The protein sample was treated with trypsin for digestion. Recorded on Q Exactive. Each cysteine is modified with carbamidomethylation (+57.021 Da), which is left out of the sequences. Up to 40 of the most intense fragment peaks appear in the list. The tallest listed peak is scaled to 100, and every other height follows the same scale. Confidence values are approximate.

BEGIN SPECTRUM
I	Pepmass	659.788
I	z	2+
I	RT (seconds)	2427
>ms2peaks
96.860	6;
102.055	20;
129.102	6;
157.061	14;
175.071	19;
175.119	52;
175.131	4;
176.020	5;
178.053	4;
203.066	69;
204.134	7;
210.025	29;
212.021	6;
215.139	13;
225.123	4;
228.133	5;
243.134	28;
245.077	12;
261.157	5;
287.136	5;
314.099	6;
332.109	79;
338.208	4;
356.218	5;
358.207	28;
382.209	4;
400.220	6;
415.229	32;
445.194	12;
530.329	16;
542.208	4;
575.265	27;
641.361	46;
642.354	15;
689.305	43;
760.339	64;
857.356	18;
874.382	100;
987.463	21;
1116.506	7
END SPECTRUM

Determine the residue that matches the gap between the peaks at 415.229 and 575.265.
That is a gap of 160.036, so it matches cysteine (C) with carbamidomethylation (residue mass 160.031).

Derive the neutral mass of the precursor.
1317.561 Da, calculated as (m/z − 1.00728) × 2.

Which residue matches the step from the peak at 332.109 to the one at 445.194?
The peaks are 113.085 apart, matching leucine or isoleucine (L/I) with residue mass 113.084.

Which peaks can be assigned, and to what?
204.13  y(2)+ +GK
261.16  y(3)+ +G
358.21  y(4)+ +P
415.23  y(5)+ +G
575.27  y(6)+ +C
689.31  y(7)+ +N
760.34  y(8)+ +A
874.38  y(9)+ +N
987.46  y(10)+ +L
1116.51  y(11)+ +E
203.07  b(2)+ +SD
332.11  b(3)+ +E
445.19  b(4)+ +L
129.10  y(1)-H2O+
857.36  y(9)-NH3+
314.10  b(3)-H2O+
542.21  b(5)-NH3+
175.07  a(2)+
215.14  EL-CO internal
225.12  EL-H2O internal
228.13  LN internal
243.13  EL internal
245.08  DE internal
102.06  immonium E

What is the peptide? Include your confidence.
- SDELNANCGPGGK	99%

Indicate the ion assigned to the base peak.
mz=874.382; ion=y(9)+; description=the last 9 residues (NANCGPGGK), charge 1+

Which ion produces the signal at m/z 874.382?
At m/z 874.382 the ion is y(9)+, which denotes the last 9 residues (NANCGPGGK), charge 1+.

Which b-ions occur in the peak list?
b2, b3 and b4.